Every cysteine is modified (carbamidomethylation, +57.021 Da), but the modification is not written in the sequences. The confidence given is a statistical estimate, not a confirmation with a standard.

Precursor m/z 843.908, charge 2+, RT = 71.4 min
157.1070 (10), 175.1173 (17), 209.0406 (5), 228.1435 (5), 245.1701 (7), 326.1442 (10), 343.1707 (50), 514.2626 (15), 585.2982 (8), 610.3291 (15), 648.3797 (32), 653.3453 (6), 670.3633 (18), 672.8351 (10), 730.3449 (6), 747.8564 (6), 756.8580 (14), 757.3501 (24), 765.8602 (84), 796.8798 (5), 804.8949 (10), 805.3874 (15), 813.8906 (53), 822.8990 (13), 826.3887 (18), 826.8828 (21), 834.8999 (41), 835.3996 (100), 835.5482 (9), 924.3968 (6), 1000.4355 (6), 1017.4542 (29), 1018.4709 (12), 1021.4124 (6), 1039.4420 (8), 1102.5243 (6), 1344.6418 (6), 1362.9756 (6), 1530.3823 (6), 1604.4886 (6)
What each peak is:
- 175.1173: y1 +R
- 648.3797: y6
- 1102.5243: y10
- 1344.6418: y12 +IE
- 672.8351: y12^2
- 730.3449: y13^2 +D
- 765.8602: y14^2 +A
- 228.1435: b2 +RA
- 343.1707: b3 +D
- 585.2982: b5 +IE
- 805.3874: b7 +GY
- 1039.4420: b9 +PD[Cation:Na]
- 756.8580: b14^2
- 157.1070: y1-18
- 757.3501: y14-17^2
- 326.1442: b3-17
- 747.8564: b14-18^2
- 834.8999: precursor-18^2
- 835.3996: precursor-17^2
Best candidate: RADIEGYPDVGGLFR plus a sodium ion in place of a proton (+21.982 Da), site not determined
Conf.: 90%
Species: Nitrospira moscoviensis

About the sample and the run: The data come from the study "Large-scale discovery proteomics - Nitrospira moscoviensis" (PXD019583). The sample analysed here came from Nitrospira moscoviensis. Conditions of this sample: run type: fraction series; strain: M-1; genome: NZ_CP011801.1; material: cells; medium: NOB mineral salts medium with nitrite; setting: membrane bioreactor, steady state; extract: soluble protein fraction, high pH reversed-phase fractionated; fraction: high pH fraction 5. The proteins had been digested by trypsin. Source instrument: Q Exactive.